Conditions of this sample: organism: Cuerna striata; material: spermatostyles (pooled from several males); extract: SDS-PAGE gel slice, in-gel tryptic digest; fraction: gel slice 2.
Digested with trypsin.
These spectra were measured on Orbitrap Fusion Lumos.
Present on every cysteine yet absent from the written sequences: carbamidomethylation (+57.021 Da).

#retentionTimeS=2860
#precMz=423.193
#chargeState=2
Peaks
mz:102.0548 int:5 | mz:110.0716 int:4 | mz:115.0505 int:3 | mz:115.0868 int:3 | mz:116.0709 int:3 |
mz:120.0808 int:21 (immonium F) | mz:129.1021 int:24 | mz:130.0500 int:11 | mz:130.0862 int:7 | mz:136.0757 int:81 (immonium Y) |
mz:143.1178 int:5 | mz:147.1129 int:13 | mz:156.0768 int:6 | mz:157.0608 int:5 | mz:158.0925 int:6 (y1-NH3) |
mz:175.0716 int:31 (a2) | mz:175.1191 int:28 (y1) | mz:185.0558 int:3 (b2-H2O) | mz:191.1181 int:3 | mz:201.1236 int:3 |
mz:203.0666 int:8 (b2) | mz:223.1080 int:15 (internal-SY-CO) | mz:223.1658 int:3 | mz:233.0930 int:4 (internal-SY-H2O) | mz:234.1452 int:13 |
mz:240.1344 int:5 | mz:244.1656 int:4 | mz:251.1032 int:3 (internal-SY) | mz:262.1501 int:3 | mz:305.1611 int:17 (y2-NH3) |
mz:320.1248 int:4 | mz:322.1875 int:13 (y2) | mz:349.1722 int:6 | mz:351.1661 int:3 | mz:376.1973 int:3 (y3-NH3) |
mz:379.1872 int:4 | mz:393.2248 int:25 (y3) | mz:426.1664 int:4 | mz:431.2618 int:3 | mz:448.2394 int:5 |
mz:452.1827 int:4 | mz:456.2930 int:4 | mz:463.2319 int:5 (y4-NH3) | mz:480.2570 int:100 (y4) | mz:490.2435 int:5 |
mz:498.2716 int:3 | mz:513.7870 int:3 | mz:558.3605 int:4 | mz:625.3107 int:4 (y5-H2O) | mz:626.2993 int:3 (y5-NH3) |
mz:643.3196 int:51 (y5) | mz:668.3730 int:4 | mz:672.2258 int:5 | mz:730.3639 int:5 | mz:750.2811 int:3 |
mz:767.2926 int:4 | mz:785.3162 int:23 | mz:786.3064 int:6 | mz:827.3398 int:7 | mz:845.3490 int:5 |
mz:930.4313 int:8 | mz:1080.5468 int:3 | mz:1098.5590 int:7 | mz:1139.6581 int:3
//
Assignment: DSYSAFR
Certainty: firm
Modified residues: none | Calculated mass: 844.3715 Da | Explained intensity: 62%